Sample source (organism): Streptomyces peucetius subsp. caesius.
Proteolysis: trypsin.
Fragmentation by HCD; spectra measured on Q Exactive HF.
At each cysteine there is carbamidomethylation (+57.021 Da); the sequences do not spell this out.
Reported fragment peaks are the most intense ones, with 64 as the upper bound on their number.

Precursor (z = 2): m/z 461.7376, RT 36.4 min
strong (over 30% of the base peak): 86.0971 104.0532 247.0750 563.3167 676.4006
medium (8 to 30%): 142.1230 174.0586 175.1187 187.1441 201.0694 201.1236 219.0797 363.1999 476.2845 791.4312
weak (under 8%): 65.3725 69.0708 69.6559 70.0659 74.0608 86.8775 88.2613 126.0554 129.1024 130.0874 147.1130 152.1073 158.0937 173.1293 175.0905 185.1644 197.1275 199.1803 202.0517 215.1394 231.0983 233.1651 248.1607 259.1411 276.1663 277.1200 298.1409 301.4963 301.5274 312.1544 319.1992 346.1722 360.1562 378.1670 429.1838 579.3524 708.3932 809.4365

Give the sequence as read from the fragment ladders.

The uncharged mass of the precursor at m/z 461.7376 (2+) is 921.461 Da.

y ladder, starting at 19.018 for water plus a proton, read from the C-terminus:
y1 175.1187: +156.1009 = R
y2 276.1663: +101.0476 = T
y3 363.1999: +87.0336 = S
y4 476.2845: +113.0846 = L/I
y5 563.3167: +87.0322 = S
y6 676.4006: +113.0839 = L/I
y7 791.4312: +115.0306 = D
Spacing between the final y ion and MH+: 131.04 = M

b ions in order from the N-terminus, measured from a proton (1.007):
b2 247.0750: +246.0677 = possibly D + M
b3 360.1562: +113.0812 = L/I

Spectrum assigned to MDLSLSTR (calc. 921.459 Da). The steps do not tell L from I, so the letters chosen there are not shown by the ladders.

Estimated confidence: confident, 99%
Peaks accounted for: 175.1187 is y1 +R, 276.1663 is y2 +T, 363.1999 is y3 +S, 476.2845 is y4 +L, 563.3167 is y5 +S, 676.4006 is y6 +L, 791.4312 is y7 +D, 247.0750 is b2 +MD, 360.1562 is b3 +L, 158.0937 is y1-NH3, 259.1411 is y2-NH3, 346.1722 is y3-NH3, 429.1838 is b4-H2O, 219.0797 is a2, 173.1293 is int. LS-CO, 201.1236 is int. LS, 74.0608 is imm. T, 86.0971 is imm. L/I, 104.0532 is imm. M